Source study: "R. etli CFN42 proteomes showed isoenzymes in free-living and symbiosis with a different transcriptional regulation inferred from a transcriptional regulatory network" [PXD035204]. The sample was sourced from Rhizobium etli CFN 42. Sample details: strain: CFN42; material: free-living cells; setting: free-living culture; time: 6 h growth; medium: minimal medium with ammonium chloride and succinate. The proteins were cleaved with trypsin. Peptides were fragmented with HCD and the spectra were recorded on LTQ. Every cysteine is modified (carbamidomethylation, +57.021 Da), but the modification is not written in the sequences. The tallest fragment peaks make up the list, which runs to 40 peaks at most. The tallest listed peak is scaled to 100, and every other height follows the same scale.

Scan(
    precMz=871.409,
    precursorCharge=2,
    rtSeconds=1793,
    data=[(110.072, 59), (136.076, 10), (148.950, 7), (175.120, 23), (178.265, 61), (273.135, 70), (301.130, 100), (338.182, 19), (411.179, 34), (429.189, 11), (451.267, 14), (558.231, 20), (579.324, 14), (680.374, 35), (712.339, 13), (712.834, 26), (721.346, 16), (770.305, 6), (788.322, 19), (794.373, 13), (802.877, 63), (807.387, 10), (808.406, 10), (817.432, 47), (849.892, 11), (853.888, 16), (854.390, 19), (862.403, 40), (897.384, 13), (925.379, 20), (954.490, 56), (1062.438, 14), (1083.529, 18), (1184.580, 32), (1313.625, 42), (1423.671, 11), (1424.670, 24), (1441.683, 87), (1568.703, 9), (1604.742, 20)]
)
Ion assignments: y1 +R = 175.120, y2 +Y = 338.182, y3 +I = 451.267, y4 +Q = 579.324, y5 +T = 680.374, y6 +H = 817.432, y7 +H = 954.490, y8 +E = 1083.529, y9 +T = 1184.580, y10 +E = 1313.625, y11 +Q = 1441.683, y11++ = 721.346, y12 +Y = 1604.742, y12++ = 802.877, b2 +HY = 301.130, b3 +Q = 429.189, b4 +E = 558.231, b6 +TE = 788.322, b7 +H = 925.379, b8 +H = 1062.438, y11-H2O = 1423.671, y11-H2O++ = 712.339, y11-NH3++ = 712.834, b3-H2O = 411.179, b6-H2O = 770.305, a2 = 273.135, a7 = 897.384, precursor-H2O++ = 862.403, immonium H = 110.072, immonium Y = 136.076
Assignment: HYQETEHHTQIYR
Probability: 99%
Alternative assignments: none close
Mods: none
Molecular formula: C76H108N24O24
Matched intensity: 84%
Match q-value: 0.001
Protein: 6,7-dimethyl-8-ribityllumazine synthase (ribH2, Q2K6S7)
Location: 106-118
Neutral mass: 1740.803 Da
Specificity: one end was not made by the enzyme
Order taken from the database: none